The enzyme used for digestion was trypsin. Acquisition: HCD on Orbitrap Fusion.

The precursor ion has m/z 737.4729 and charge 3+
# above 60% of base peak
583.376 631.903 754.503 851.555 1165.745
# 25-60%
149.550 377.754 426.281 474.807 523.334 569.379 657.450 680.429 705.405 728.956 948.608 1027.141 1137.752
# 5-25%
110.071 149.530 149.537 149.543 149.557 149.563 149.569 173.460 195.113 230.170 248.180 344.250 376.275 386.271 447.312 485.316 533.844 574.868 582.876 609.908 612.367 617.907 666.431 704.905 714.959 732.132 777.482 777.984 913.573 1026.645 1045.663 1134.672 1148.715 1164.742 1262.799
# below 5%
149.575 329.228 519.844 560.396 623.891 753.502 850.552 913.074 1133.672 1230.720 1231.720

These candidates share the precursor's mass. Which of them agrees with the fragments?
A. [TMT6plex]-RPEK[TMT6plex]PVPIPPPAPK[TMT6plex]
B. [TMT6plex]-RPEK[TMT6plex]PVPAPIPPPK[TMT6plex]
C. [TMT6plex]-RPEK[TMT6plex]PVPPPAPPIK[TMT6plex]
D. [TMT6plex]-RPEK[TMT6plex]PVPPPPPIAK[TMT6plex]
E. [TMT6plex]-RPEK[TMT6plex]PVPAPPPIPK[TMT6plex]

D, which is [TMT6plex]-RPEK[TMT6plex]PVPPPPPIAK[TMT6plex].

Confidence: 99%
Peaks accounted for: b6++ at 583.376, y5+ at 754.503, y6+ at 851.555, b6+ at 1165.745, b7++ at 631.903, y8++ at 523.334, a6+ at 1137.752, y6++ at 426.281, b8++ at 680.429, y4+ at 657.450, y7+ at 948.608, y7++ at 474.807, y5++ at 377.754, b9++ at 728.956, y8+ at 1045.663, b4++ at 485.316, cleaved tag at 230.170, y2+ at 447.312, y1+ at 376.275, b3+ at 612.367, internal PP at 195.113, b6-NH3++ at 574.868, b10++ isotope at 777.984, b1+ at 386.271, y13++ isotope at 913.573, b7+ at 1262.799, b6-NH3+ at 1148.715, b10++ at 777.482, b5++ at 533.844, y3+ at 560.396, y4++ at 329.228, y13++ at 913.074